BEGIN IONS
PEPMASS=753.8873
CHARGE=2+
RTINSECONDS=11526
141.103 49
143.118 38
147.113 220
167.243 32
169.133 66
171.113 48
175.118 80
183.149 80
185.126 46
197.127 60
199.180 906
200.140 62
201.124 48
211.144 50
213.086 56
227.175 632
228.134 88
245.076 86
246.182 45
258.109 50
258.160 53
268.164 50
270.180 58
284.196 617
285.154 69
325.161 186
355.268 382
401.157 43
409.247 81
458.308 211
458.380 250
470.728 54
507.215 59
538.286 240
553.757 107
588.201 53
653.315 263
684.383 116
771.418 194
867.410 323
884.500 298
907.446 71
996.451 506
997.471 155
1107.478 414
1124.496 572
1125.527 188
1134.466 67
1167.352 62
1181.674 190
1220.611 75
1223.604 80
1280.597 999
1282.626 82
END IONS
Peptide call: LLGVQEDVDEYVK
Est. probability: 99%
Theoretical neutral mass: 1505.7613 Da
Mass error: -0.9 ppm
Matched intensity: 59%
Protein match: Reticulocalbin-2 (RCN2, Q14257)
Position in protein: 44-56
Protein's organism: Homo sapiens
Measured neutral mass: 1505.760 Da
Residues whose order the peaks leave open: V4-Q5, D7-V8
Assigned peaks:
- int(LG-CO), 143.12
- y1, 147.11
- int(LG), 171.11
- a2, 199.18
- int(VQ-CO), 200.14
- b2, 227.18
- int(VQ), 228.13
- int(ED), 245.08
- y2, 246.18
- int(QE), 258.11
- int(LGV), 270.18
- b3, 284.20
- int(GVQ), 285.15
- y3, 409.25
- y4, 538.29
- y9-H2O 2+, 553.76
- y5, 653.32
- y7, 867.41
- y8, 996.45
- y9-NH3, 1107.48
- y11, 1280.60

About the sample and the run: Species sampled: Homo sapiens. Sample details: strain: U2OS; material: whole cell lysate; method: SILAC (light vs heavy arginine), Q Exactive Top10 DDA. Fragment ions were generated by HCD.